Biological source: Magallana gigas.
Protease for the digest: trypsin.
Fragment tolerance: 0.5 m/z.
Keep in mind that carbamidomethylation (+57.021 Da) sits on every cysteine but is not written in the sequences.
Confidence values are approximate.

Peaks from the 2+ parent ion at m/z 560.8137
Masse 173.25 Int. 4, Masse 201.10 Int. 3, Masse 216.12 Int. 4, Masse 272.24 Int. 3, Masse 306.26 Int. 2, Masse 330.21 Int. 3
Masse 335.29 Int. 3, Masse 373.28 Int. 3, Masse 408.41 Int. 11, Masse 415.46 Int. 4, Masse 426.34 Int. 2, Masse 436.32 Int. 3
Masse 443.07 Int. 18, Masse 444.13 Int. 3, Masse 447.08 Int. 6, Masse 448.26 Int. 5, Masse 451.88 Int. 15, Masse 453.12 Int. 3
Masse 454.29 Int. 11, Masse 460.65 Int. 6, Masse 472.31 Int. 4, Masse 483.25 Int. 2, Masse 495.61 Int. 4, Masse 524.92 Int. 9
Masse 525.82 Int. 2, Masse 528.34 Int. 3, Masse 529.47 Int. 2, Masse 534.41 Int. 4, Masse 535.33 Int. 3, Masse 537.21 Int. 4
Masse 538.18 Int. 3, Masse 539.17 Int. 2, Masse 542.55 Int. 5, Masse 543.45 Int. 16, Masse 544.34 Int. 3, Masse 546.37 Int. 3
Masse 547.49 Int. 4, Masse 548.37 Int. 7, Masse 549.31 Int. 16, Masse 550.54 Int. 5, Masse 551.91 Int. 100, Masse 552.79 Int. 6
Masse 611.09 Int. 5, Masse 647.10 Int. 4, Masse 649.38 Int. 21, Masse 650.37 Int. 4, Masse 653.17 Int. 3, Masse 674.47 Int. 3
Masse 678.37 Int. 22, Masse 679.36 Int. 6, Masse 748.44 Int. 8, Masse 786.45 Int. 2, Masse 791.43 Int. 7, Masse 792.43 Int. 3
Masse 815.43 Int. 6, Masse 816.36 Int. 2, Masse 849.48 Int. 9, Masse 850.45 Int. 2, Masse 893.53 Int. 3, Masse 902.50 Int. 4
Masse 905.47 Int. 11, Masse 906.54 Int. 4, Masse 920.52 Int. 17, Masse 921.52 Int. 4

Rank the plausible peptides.
- SLATVTNVTSK [confident, 99%]

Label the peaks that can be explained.
201.10 (b2), 216.12 (y2-H2O), 272.24 (b3), 335.29 (y3), 373.28 (b4), 451.88 (y9-H2O^2), 454.29 (b5-H2O), 472.31 (b5), 548.37 (y5), 551.91 (precursor-H2O^2), 649.38 (y6), 650.37 (y6+i), 748.44 (y7), 786.45 (b8), 849.48 (y8), 850.45 (y8+i), 902.50 (y9-H2O), 920.52 (y9), 921.52 (y9+i)

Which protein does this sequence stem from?
very-long-chain enoyl-CoA reductase (CGI_10024580, K1QQE6), residues 12 to 22.